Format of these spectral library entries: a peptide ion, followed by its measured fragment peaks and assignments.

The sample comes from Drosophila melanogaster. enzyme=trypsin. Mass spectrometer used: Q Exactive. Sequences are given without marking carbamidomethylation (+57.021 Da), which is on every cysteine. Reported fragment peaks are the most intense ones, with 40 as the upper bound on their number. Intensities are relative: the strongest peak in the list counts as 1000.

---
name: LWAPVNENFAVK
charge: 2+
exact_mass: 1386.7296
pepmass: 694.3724
mz: [129.10, 130.07, 130.09, 132.08, 136.08, 138.05, 141.10, 147.11, 159.09, 169.10, 169.13, 173.09, 175.12, 183.11, 187.09, 197.13, 254.15, 272.18, 300.17, 338.18, 371.21, 440.21, 496.25, 509.77, 545.29, 609.33, 684.29, 707.37, 724.36, 756.33, 772.36, 779.33, 788.40, 821.41, 871.42, 920.48, 921.48, 1000.51, 1017.54, 1088.57]
intensity: [60, 107, 37, 29, 54, 35, 315, 65, 45, 38, 91, 21, 23, 72, 84, 32, 110, 261, 510, 69, 59, 34, 21, 69, 42, 23, 22, 26, 52, 25, 51, 32, 47, 226, 44, 77, 41, 25, 1000, 450]
ann: ["y1-H2O", null, "y1-NH3", null, null, null, "int. AP-CO", "y1", "imm W", "int. AP", "int. PV-CO", null, null, null, null, "int. PV", null, "a2", "b2", null, "b3", "int. PVNE", null, null, null, null, null, "y6", null, null, null, null, null, "y7", null, "y8", null, "y9-NH3", "y9", "y10"]
Probability correct: 99%